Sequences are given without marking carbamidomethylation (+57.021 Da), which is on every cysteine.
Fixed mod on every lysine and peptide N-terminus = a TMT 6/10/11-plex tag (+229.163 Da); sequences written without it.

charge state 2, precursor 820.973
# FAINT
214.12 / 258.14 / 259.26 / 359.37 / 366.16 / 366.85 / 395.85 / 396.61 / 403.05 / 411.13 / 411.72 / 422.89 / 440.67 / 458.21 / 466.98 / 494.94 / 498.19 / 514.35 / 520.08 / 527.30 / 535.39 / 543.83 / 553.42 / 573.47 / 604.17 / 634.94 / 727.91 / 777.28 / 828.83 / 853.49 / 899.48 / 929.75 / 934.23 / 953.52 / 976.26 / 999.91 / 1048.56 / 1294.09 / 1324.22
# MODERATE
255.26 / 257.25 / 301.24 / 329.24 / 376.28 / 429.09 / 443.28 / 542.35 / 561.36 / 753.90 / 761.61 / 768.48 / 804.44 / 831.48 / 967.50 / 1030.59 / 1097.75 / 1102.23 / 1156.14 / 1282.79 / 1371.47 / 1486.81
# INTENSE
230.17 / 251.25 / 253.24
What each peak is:
376.28,y1
561.36,y3
329.24,b1
443.28,b2
542.35,b3
804.44,b5
967.50,b6
301.24,a1
514.35,a3
230.17,cleaved tag
Matches:
1. VNVFDYLNAK (99%)
Modifications: only the fixed ones
Molecular formula: C71[13C]8H123N15[15N]2O20
Monoisotopic mass: 1639.9339 Da
Cleavages seen: 7 of 9
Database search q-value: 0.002
From protein: Apolipoprotein Bb, tandem duplicate 2 (A0A3Q2C8H7)
Organism: Cyprinodon variegatus

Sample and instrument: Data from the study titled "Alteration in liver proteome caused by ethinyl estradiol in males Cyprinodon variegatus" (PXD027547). The sample originates from Cyprinodon variegatus. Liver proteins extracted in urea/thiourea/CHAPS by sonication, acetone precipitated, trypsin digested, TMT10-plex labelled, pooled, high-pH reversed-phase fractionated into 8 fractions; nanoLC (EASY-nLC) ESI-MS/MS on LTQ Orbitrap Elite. Sample details: run type: fraction series; material: liver; sex: male; TMT mix: 5 ethinyl estradiol 100 ng/L pools and 5 solvent control (DMSO) pools; time: 7 days exposure. Proteins were subjected to digestion with trypsin. Data acquired on LTQ Orbitrap Elite.